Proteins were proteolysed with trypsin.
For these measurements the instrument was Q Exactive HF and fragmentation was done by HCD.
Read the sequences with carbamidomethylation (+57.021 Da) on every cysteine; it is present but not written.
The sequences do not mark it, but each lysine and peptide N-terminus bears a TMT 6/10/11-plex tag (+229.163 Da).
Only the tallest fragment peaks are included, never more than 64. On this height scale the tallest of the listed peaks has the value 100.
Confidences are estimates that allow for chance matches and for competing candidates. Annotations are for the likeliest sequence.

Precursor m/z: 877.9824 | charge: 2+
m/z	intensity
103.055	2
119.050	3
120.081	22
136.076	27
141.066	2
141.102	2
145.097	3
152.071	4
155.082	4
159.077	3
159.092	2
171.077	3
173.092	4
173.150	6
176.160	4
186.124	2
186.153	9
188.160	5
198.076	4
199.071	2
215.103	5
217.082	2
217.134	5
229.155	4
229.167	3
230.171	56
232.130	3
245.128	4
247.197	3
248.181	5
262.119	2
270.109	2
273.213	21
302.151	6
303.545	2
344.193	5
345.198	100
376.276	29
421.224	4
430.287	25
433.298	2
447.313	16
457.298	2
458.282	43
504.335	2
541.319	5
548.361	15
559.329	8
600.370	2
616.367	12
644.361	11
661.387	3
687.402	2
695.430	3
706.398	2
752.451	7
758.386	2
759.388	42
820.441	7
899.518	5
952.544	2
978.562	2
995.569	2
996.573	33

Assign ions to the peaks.
345.198 → b1
230.171 → intact tag
458.282 → b2
759.388 → b4
996.573 → y7
376.276 → y1
430.287 → a2
120.081 → imm. F
447.313 → y2
548.361 → y3
616.367 → a3
644.361 → b3
752.451 → y5
302.151 → int PFG
217.134 → int PF-CO
899.518 → y6
155.082 → int TA-H2O
173.092 → int TA
245.128 → int PF
695.430 → y4
145.097 → int TA-CO
159.092 → imm. W
978.562 → y7-H2O

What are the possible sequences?
* DLWDPFGFTAK 99%

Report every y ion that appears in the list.
y1, y2, y3, y4, y5, y6 and y7.

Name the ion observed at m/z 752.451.
m/z 752.451, ion y5, the last 5 residues (GFTAK), charge 1+.

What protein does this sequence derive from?
Light harvesting protein (Lhcf23, R1EY91), residues 181 to 191.

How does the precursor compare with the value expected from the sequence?
By calculation the m/z is 877.9795, which means an error of +3.3 ppm.